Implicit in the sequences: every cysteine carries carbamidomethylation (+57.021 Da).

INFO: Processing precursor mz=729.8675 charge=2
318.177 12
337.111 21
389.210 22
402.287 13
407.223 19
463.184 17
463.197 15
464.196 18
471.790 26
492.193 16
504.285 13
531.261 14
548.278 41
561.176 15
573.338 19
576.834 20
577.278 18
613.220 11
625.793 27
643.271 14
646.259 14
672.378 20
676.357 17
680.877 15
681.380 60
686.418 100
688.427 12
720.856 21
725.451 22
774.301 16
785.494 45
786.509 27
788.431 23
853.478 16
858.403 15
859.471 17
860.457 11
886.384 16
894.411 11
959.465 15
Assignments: 318.18 [y3]; 389.21 [y4]; 463.20 [b5-H3PO4]; 561.18 [b5]; 573.34 [y6]; 680.88 [parent-H3PO4 2+]; 686.42 [y7]; 720.86 [parent-H2O 2+]; 785.49 [y8]; 788.43 [b8-H3PO4]; 859.47 [b9-H3PO4]
Best hit: [Gln->pyro-Glu]-QAS[Phospho]PNIVIALAGNK (confidence 99%)
Formula: C61H104N17O22P | Error: -5.1 ppm | Matched intensity: 35% | Backbone bonds with an ion: 6 of 13 | Species: Homo sapiens | Measured neutral mass: 1457.720 Da | Order taken from the database: Q1-N5, A9-L10, G12-K14

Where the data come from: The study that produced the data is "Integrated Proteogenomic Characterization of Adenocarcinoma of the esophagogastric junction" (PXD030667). The sample is from Homo sapiens. Cleavage enzyme: trypsin. Instrument of acquisition: autoflex.